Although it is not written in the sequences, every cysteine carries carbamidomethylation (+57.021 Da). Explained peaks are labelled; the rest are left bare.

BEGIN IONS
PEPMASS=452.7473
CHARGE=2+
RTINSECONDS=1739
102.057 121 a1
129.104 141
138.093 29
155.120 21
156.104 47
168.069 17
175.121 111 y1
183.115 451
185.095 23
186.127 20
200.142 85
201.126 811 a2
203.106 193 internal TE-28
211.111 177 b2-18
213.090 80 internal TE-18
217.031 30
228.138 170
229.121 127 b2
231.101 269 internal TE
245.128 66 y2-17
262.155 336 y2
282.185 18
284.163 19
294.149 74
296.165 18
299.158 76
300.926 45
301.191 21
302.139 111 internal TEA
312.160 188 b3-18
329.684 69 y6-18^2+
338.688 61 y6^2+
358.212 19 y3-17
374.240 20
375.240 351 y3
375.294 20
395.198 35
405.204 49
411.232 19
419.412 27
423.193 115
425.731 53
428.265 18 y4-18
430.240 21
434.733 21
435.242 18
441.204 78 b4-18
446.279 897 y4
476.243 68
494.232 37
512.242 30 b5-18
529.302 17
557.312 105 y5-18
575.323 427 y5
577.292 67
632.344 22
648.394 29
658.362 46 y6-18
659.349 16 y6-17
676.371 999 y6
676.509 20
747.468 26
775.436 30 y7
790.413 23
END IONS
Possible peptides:
1) EVTEAISR (prob. 0.99)
Elemental formula: C37H65N11O15 | Calculated monoisotopic mass: 903.4662 Da | Mass error: +15.3 ppm | Intensity explained: 74% | Measured neutral mass: 903.480 Da

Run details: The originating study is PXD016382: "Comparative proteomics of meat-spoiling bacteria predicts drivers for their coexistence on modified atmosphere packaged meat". Conditions of this sample: material: bacterial cells; medium: meat simulation medium; time: exponential growth phase. Cleaved with trypsin. Acquisition details: instrument Q Exactive HF-X, fragmentation HCD.